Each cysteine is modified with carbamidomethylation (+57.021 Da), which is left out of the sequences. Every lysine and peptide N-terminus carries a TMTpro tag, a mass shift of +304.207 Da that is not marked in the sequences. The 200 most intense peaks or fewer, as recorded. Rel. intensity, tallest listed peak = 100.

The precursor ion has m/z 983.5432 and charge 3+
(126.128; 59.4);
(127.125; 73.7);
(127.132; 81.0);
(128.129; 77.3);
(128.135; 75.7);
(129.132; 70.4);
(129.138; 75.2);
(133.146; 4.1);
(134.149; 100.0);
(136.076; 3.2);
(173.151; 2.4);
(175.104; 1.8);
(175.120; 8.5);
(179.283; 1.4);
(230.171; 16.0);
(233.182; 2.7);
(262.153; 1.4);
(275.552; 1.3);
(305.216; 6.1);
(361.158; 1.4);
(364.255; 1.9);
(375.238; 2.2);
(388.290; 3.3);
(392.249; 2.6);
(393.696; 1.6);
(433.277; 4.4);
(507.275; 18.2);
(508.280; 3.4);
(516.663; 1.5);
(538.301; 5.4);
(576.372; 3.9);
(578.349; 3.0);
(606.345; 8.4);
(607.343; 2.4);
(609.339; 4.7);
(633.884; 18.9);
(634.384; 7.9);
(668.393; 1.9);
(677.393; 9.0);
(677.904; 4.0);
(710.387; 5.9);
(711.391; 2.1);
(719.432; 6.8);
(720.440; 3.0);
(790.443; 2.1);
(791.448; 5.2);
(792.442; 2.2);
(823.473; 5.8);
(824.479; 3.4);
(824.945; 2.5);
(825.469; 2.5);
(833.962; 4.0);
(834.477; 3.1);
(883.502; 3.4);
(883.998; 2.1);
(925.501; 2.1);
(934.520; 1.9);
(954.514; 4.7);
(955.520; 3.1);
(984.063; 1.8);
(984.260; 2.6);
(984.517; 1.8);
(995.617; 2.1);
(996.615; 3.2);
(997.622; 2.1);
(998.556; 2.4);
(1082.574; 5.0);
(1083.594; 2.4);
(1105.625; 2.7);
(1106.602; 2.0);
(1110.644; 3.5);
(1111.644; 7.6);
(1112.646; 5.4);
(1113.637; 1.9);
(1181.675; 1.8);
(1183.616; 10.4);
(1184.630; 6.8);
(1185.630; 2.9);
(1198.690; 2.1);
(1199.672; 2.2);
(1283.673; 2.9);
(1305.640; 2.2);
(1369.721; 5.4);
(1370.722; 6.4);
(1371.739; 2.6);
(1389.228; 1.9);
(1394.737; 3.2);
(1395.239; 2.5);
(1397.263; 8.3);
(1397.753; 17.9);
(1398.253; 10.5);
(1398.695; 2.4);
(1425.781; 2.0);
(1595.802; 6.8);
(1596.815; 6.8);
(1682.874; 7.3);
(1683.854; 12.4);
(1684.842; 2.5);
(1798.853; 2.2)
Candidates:
* SDVLKDSPESVTQMLTAYLSR (near certain)
Formula: C116[13C]14H216N28[15N]4O42S | Calculated monoisotopic mass: 2947.5822 Da | Precursor mass error: +8.7 ppm | Matched intensity: 82% | Cleavages seen: 19 of 20 | Taxon: Mus musculus | Precursor neutral mass: 2947.608 Da | Residues whose order the peaks leave open: P8-E9
What each peak is: 175.120 y1, 262.153 y2, 375.238 y3, 538.301 y4, 609.339 y5, 710.387 y6, 823.473 y7, 954.514 y8, 1082.574 y9, 1183.616 y10, 1369.721 y12, 1595.802 y14, 1682.874 y15, 392.249 b1, 507.275 b2, 606.345 b3, 719.432 b4, 576.372 b5++, 633.884 b6++, 677.393 b7++, 790.443 b9++, 833.962 b10++, 883.502 b11++, 1106.602 y17-H2O++, 668.393 b7-H2O++, 925.501 b12-NH3++, 364.255 a1, 578.349 a3, 361.158 internal-TQM, 136.076 Imm-Y, 305.216 cleaved tag, 126.128 reporter ion, 127.125 reporter ion, 127.132 reporter ion, 128.129 reporter ion, 128.135 reporter ion, 129.132 reporter ion, 129.138 reporter ion, 133.146 reporter ion, 134.149 reporter ion, 508.280 b2 M+1, 607.343 b3 M+1, 634.384 b6++ M+1, 711.391 y6 M+1, 720.440 b4 M+1, 824.479 y7 M+1, 883.998 b11++ M+1, 955.520 y8 M+1, 1370.722 y12 M+1, 1596.815 y14 M+1

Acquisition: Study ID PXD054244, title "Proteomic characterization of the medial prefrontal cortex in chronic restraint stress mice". Source species: Mus musculus. Sample details: material: medial prefrontal cortex. Cleaved with trypsin. The mass spectrometer used for acquisition was Orbitrap Fusion Lumos.